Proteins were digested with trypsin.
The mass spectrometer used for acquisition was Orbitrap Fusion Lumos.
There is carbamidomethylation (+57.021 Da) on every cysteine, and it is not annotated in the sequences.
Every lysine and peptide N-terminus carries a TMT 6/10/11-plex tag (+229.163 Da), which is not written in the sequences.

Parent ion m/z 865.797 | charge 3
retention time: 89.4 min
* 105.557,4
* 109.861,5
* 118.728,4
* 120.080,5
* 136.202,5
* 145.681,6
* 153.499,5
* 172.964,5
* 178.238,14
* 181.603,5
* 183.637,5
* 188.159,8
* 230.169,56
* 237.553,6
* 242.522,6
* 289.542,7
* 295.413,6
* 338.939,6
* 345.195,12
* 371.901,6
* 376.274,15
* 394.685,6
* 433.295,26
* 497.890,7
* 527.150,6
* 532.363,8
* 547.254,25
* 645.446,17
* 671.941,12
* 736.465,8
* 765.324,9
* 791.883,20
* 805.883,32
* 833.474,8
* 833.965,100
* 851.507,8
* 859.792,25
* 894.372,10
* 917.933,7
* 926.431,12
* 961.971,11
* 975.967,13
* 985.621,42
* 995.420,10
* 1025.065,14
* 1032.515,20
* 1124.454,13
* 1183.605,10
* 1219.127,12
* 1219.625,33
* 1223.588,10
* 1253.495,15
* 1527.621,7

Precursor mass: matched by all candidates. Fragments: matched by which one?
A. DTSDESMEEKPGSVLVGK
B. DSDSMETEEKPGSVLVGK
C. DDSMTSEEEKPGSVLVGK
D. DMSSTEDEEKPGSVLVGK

B, that is, DSDSMETEEKPGSVLVGK.

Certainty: 99%
Peak identities:
376.27 → y1
433.30 → y2
532.36 → y3
645.45 → y4
985.62 → y8
671.94 → y9(2+)
736.47 → y10(2+)
851.51 → y12(2+)
1025.07 → y15(2+)
345.20 → b1
547.25 → b3
765.32 → b5
894.37 → b6
995.42 → b7
1124.45 → b8
1253.50 → b9
805.88 → b10(2+)
926.43 → b13(2+)
975.97 → b14(2+)
1032.52 → b15(2+)
859.79 → prec-18(3+)
230.17 → tag ion